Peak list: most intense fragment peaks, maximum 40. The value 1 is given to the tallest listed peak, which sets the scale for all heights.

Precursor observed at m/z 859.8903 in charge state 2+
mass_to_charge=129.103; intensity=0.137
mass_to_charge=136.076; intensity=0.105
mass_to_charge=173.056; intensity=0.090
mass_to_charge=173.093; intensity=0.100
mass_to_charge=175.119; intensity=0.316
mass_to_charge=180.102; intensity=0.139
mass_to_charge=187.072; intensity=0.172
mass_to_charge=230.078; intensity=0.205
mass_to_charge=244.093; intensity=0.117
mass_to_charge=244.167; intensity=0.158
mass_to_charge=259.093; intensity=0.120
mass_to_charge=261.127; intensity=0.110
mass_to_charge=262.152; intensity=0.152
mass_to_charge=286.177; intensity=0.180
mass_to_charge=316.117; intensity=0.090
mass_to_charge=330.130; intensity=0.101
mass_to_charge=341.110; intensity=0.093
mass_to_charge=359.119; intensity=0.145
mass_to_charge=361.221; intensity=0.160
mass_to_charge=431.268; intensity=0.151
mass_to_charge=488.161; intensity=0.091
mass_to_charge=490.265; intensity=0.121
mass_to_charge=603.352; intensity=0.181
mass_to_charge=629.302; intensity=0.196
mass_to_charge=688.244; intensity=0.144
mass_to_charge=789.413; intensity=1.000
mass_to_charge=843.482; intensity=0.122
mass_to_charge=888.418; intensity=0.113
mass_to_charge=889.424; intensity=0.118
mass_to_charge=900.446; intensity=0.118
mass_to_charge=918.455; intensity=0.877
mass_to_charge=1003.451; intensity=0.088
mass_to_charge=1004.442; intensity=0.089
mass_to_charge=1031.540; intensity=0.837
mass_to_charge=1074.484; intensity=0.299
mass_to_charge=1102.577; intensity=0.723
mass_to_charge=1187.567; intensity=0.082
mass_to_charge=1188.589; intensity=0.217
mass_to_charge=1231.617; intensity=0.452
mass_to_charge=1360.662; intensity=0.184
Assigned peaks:
y1 +R	175.119
y2 +S	262.152
y3 +V	361.221
y4 +E	490.265
y5 +L	603.352
y7 +GE	789.413
y8 +E	918.455
y9 +L	1031.540
y10 +A	1102.577
y11 +E	1231.617
y12 +E	1360.662
b2 +DG	173.056
b3 +G	230.078
b4 +E	359.119
b5 +E	488.161
b7 +EA	688.244
y8-H2O	900.446
b4-H2O	341.110
internal GE	187.072
internal GGE	244.093
internal EE	259.093
internal GEE	316.117
internal EEA	330.130
Interpretation: DGGEEEALEGELEVSR
Probability: 0.99
Modifications: none; Elemental formula: C69H111N19O32; Explained intensity: 73%; Bonds covered: 13 of 15; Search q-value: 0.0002

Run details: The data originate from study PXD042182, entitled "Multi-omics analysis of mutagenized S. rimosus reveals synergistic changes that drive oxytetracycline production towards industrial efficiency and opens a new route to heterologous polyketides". Organism(s): Streptomyces rimosus subsp. rimosus. Experimental condition: material: cells. Protease used: trypsin. Which instrument? Q Exactive HF. Fragment peaks have been charge-reduced to 1+ wherever their charge could be determined.